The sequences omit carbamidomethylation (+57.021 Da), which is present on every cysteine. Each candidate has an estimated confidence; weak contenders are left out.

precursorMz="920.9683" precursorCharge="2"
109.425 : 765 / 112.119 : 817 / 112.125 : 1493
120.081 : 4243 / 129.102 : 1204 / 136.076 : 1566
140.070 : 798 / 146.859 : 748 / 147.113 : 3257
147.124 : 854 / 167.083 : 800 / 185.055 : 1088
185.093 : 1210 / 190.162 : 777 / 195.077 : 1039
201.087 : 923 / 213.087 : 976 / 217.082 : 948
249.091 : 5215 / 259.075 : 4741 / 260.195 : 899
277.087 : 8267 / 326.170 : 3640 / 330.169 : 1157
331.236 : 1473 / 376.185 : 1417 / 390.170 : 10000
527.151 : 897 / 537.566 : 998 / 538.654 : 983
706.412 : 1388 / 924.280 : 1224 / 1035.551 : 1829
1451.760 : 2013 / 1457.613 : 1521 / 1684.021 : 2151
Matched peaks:
147.113	y1
260.195	y2
331.236	y3
706.412	y6
1451.760	y13
277.087	b2
390.170	b3
129.102	y1-18
213.087	b2-64
259.075	b2-18
326.170	b3-64
249.091	a2
217.082	int(SE)
376.185	int(DLF)
120.081	F immonium
First choice: M(ox)EISSELTDLFDIALK
Confidence: fairly confident
Alternative assignments: none
PTMs: oxidation on M1 | Calculated mass: 1839.9176 Da | Precursor mass error: +2.4 ppm | Matched intensity: 68% | Bond coverage: 6 of 15 | Source protein: Cytidine deaminase (cdd, S5ZPX8) | Precursor neutral mass: 1839.922 Da | Order not fixed by the main ion series: M1-E2, S4-L10, F11-I13

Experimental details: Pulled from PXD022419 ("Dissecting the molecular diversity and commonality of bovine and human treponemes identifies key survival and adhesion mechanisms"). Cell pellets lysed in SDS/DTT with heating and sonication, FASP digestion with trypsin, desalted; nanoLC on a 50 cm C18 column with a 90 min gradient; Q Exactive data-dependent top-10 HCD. Recorded for this sample: organism: Treponema pedis; material: cell pellet. Proteins were cut into peptides with trypsin. The instrument in this experiment was Q Exactive.